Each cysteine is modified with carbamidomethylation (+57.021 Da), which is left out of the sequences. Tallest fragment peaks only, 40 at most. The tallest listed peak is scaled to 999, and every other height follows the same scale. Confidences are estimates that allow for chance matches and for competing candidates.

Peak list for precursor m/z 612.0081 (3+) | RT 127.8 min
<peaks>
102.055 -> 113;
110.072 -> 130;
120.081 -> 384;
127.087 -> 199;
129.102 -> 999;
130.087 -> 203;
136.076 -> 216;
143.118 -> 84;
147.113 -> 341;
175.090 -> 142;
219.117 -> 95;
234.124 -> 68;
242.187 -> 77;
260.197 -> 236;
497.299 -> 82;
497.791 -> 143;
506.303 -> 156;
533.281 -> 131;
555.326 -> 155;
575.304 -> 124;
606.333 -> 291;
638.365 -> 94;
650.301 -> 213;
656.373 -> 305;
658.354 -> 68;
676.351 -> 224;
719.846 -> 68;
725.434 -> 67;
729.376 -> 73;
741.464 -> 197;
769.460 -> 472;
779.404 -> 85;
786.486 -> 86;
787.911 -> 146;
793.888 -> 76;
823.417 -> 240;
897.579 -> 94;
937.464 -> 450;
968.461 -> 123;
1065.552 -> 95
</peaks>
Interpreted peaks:
imm(E) 102.06
imm(F) 120.08
y1-18 129.10
y1-17 130.09
y1 147.11
y2-18 242.19
y2 260.20
b9-18(2+) 497.30
b9-17(2+) 497.79
b9(2+) 506.30
y9(2+) 533.28
b5 555.33
y5 575.30
parent-17(3+) 606.33
b6-18 638.37
b6 656.37
y6 676.35
a7 741.46
b7 769.46
b14-17(2+) 779.40
b14(2+) 787.91
y7 823.42
y8 937.46
y9 1065.55
Peptide matches:
1) GRDLLTLKNFTGEEIK - confident, 99%
Elemental formula: C81H136N22O26
Theoretical neutral mass: 1832.9996 Da
Precursor mass error: +1.6 ppm
Share of listed intensity explained: 76%
Bond coverage: 9 of 15
Source protein: Ornithine transcarbamylase, mitochondrial (OTC, P00480)
Order not shown by the fragments: G1-L5, G12-E14

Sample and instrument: The sample was obtained from Homo sapiens. Recorded for this sample: method: Q Exactive, LC-MS/MS. Protein digestion was performed with trypsin. Precursors were fragmented using HCD.